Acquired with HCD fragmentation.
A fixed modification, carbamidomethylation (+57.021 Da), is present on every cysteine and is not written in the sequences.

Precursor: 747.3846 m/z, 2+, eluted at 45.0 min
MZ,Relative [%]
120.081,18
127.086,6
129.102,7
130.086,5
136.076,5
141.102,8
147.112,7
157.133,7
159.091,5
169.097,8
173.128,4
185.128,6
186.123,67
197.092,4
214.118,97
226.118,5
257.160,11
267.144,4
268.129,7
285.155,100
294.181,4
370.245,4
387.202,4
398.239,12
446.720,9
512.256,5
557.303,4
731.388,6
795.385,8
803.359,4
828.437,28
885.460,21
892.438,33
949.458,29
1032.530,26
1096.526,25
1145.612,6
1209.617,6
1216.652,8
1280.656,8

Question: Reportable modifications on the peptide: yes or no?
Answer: Modified: yes (oxidation on M10).

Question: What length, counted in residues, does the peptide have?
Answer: The peptide has 13 residues.

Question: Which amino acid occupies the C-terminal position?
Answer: K (lysine).

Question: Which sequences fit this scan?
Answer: NVAIFGPPWM[Oxidation]AFK
Reliability: 99%

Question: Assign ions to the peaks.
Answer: immonium F at 120.081, y1-H2O at 129.102, y1-NH3 at 130.086, y1 at 147.112, int AI-CO at 157.133, immonium W at 159.091, int AI at 185.128, a2 at 186.123, b2-NH3 at 197.092, b2 at 214.118, a3 at 257.160, b3-H2O at 267.144, b3-NH3 at 268.129, b3 at 285.155, y2 at 294.181, a4 at 370.245, b4 at 398.239, y7²⁺ at 446.720, y4 at 512.256, y6-CH4SO at 731.388, y6 at 795.385, y7-CH4SO at 828.437, y8-CH4SO at 885.460, y7 at 892.438, y8 at 949.458, y9-CH4SO at 1032.530, y9 at 1096.526, y10-CH4SO at 1145.612, y10 at 1209.617, y11-CH4SO at 1216.652, y11 at 1280.656

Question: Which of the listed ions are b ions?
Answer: b2, b3 and b4.

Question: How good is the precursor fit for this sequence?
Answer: Taking 747.3841 as the calculated m/z, the error equals +0.6 ppm.